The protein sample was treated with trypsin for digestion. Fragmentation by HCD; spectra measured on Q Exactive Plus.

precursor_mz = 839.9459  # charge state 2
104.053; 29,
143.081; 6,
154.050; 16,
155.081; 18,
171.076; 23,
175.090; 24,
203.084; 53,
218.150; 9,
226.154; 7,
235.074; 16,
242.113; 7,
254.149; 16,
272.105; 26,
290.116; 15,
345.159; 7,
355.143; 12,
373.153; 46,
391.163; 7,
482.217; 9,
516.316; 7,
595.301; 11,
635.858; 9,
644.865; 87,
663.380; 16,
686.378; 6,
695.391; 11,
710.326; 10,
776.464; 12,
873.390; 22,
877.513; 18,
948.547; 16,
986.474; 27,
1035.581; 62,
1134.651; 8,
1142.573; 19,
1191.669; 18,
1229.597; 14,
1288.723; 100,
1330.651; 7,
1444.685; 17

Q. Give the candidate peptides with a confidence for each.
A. MASTPGVSATLFNALAK
Match confidence: 0.99
Runners-up: none

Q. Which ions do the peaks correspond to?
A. 104.053 M immonium, 155.081 int(PG), 175.090 a2, 203.084 b2, 218.150 y2, 254.149 int(PGV), 272.105 b3-H2O, 290.116 b3, 373.153 b4-H2O, 391.163 b4, 516.316 y5, 635.858 y13-H2O 2+, 644.865 y13 2+, 663.380 y6, 686.378 y14-H2O 2+, 695.391 y14 2+, 776.464 y7, 877.513 y8, 948.547 y9, 1035.581 y10, 1134.651 y11, 1191.669 y12, 1288.723 y13, 1330.651 b14-H2O
Probably co-isolated: SM(ox)GGTSGVIYDIFC(cam)R, 2+, precursor 839.88. Ions: 235.074 b2, 482.217 y3, 595.301 y4, 710.326 y5, 873.390 y6, 986.474 y7, 1229.597 y10, 1444.685 y13